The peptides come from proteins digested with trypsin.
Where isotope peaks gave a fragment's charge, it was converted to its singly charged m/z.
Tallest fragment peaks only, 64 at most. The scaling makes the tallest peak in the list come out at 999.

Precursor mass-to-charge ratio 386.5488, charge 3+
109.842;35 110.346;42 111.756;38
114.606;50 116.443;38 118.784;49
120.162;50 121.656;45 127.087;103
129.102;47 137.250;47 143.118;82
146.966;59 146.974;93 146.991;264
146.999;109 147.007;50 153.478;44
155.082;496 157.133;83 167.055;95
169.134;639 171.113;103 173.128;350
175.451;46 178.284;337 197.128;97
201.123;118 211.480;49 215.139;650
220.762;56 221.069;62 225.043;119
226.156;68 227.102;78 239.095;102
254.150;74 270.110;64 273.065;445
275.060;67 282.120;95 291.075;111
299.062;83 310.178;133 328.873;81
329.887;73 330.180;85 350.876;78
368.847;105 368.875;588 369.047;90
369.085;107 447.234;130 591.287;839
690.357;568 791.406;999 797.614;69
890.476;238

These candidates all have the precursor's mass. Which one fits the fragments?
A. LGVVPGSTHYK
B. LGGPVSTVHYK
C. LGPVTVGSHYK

Final answer: C, LGPVTVGSHYK.

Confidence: 99%
Peak labels:
  129.102 y1-H2O
  143.118 a2
  171.113 b2
  254.150 int. GPV
  282.120 int. GSH
  310.178 y2
  447.234 y3
  591.287 y5
  690.357 y6
  791.406 y7
  890.476 y8